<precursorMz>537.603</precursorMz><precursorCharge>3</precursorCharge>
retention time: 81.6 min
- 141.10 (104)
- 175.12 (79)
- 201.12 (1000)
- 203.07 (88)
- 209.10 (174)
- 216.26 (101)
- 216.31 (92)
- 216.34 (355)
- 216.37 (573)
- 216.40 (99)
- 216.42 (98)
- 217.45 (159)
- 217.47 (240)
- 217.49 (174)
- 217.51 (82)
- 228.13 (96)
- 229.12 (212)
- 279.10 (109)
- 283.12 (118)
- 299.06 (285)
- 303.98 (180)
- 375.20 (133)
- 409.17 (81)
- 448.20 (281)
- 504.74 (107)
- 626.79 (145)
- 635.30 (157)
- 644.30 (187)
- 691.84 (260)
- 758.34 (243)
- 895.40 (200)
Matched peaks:
- y1 +R, 175.12
- y6, 644.30
- y7 +N, 758.34
- y8 +H, 895.40
- y8^2, 448.20
- y9^2 +L, 504.74
- y11^2 +NF, 635.30
- y12^2 +L, 691.84
- b2 +DI, 229.12
- y11-NH3^2, 626.79
- a2, 201.12
- internal LN, 228.13
- internal LNF, 375.20
First choice: DILNFLHNGPEGER
Match probability: 99%
Molecular formula: C70H107N21O23
Bonds covered: 7 of 13
Source protein: P-type phospholipid transporter (abca4b, F1R045)
Observed mass: 1609.787 Da
Order taken from the database: D1-I2, N4-F5, G9-E13

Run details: Species of origin: Danio rerio. The sample: material: photoreceptor outer segments (retina); genotype: wild type sibling; time: adult, 5 months; extract: sucrose gradient enriched outer segments. Proteolytic enzyme: trypsin. Measured on Q Exactive HF (HCD).